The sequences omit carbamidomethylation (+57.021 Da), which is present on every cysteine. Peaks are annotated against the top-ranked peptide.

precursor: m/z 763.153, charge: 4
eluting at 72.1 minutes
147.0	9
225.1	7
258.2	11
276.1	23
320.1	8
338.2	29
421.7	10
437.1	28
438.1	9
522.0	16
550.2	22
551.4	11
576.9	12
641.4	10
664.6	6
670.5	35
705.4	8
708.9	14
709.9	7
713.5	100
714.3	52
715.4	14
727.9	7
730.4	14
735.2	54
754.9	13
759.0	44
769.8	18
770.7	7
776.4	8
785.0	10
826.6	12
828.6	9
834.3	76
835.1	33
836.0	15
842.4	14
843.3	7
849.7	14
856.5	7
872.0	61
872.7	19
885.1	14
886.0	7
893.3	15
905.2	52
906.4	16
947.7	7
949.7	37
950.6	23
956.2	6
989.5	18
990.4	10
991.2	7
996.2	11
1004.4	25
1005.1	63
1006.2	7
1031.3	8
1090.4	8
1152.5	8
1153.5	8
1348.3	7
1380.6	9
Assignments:
834.3: y21+++
872.0: y22+++
714.3: y6
949.7: b17++
338.2: b3
437.1: b4
1004.4: y17++
276.1: y2
550.2: b5
769.8: b14-H2O++
989.5: y8
522.0: b9++
885.1: b16++
842.4: y7
849.7: b22+++
715.4: y6 M+1
576.9: y9++
990.4: y8 M+1
421.7: y7++
641.4: y10++
1380.6: y11
147.0: y1
438.1: b4 M+1
1031.3: b18++
320.1: b3-H2O
1152.5: y9
776.4: b7
843.3: y7 M+1
956.2: y16++
Possible peptides:
  ISHVLPEEHPTNTTLVEYFKPIVEEK 0.99
Elemental formula: C140H217N33O43
Calculated monoisotopic mass: 3048.5808 Da
Intensity explained: 46%
Backbone bonds with an ion: 15 of 25
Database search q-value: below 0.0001
Species: Filifactor alocis
Order not shown by the fragments: I1-H3, P6-E7, E8-H9, T11-L15, P21-I22, V23-E24

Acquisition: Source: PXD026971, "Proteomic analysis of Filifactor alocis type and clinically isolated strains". The origin of the sample is Filifactor alocis. The sample: material: cells; medium: fastidious anaerobe agar; time: 3 days; extract: tryptic digest (PreOmics iST). Peptides were produced with trypsin as the protease. These are HCD spectra acquired on Orbitrap Fusion. MS2 resolution: low (0.5 m/z tolerance).